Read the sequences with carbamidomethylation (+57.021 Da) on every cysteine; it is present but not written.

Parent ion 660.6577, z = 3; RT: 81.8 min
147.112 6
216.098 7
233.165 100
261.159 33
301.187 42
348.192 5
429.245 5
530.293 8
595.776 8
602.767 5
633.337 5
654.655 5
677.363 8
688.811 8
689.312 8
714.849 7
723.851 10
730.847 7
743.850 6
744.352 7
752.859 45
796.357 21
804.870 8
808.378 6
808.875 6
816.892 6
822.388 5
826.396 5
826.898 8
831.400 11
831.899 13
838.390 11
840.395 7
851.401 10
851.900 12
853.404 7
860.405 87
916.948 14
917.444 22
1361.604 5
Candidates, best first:
#1 FLSQPFFVAEVFTGAPGK with a calcium ion in place of two protons (+37.947 Da) (unlocalised) (confidence 0.90)
Protein: ATP synthase subunit beta (atpD, P26527)
Peak identities: 233.165: a(2), 860.405: y(16)^2, 752.859: y(14)^2, 301.187: y(3), 261.159: b(2), 917.444: y(17)^2 13C, 916.948: y(17)^2, 851.900: y(16)-NH3^2, 851.401: y(16)-H2O^2, 677.363: y(7), 530.293: y(6), 216.098: int(SQ), 744.352: y(14)-NH3^2, 808.875: y(15)-NH3^2 13C, 816.892: y(15)^2, 743.850: y(14)-H2O^2, 147.112: y(1), 808.378: y(15)-NH3^2, 348.192: b(3), 429.245: y(5), 654.655: precursor-H2O^3

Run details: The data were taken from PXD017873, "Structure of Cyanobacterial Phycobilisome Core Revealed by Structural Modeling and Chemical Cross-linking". The sample derives from Synechocystis sp. PCC 6803 substr. GT-S. The study aims to model the structure of the cyanobacterial phycobilisome core and its coupling to the photosystems. Isolated phycobilisome core preparations were cross-linked with an isotope-coded cross-linker, and the cross-links were identified by mass spectrometry. The cross-link restraints were combined with homology modeling. Digested with trypsin. Spectrometer: Q Exactive HF.